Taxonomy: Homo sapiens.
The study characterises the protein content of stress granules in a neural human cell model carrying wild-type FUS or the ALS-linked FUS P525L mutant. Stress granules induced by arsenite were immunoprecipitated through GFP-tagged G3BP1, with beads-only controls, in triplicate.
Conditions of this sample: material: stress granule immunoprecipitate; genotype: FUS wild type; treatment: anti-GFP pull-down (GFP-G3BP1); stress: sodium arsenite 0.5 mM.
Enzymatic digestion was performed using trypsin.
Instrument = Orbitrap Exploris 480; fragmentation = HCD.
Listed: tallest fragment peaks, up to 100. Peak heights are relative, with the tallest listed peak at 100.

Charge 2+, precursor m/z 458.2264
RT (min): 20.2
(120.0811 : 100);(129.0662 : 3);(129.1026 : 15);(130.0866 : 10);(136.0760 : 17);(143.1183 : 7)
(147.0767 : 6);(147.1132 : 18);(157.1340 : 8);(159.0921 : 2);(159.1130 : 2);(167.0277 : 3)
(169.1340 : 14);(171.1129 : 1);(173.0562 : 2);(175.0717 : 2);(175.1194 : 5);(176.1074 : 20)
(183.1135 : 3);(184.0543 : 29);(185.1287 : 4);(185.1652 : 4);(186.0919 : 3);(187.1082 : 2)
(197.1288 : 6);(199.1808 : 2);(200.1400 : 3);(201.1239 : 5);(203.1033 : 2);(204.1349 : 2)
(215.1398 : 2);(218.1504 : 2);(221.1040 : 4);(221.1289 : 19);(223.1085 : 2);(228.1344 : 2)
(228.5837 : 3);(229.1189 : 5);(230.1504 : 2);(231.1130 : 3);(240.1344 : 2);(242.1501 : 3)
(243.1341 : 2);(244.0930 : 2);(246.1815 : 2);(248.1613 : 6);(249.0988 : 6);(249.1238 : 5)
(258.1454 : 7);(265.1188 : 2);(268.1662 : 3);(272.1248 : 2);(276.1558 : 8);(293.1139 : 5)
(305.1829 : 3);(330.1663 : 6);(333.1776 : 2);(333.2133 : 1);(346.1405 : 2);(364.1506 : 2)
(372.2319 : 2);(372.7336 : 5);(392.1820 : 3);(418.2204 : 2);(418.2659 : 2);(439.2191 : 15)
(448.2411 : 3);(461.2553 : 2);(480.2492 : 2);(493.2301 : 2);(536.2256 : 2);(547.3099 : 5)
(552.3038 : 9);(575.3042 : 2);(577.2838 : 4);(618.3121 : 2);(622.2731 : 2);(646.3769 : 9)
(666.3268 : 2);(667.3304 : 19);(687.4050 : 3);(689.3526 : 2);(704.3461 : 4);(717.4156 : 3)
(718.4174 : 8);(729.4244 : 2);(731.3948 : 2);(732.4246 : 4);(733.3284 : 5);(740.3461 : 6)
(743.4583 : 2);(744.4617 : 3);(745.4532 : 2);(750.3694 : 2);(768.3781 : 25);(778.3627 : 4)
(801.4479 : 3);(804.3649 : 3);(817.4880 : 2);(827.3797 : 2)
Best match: FTDIYEK [firm, 99%]
Modified residues: none; Formula: C43H62N8O14; Theoretical neutral mass: 914.4385 Da; Share of listed intensity explained: 52%; Bonds covered: 6 of 6; Protein: Meiosis regulator and mRNA stability factor 1 (MARF1, Q9Y4F3); Protein positions: 900-906; Protein's organism: Homo sapiens; Precursor neutral mass: 914.438 Da
Ion assignments:
120.0811	imm F
768.3781	y6
221.1289	a2
667.3304	y5
147.1132	y1
136.0760	imm Y
129.1026	y1-H2O
439.2191	y3
130.0866	y1-NH3
552.3038	y4
276.1558	y2
258.1454	y2-H2O
330.1663	TDI internal
229.1189	DI internal
201.1239	DI-CO internal
293.1139	YE internal
249.1238	b2
392.1820	DIY internal
231.1130	b2-H2O
265.1188	YE-CO internal
364.1506	b3
750.3694	y6-H2O
493.2301	TDIY internal
346.1405	b3-H2O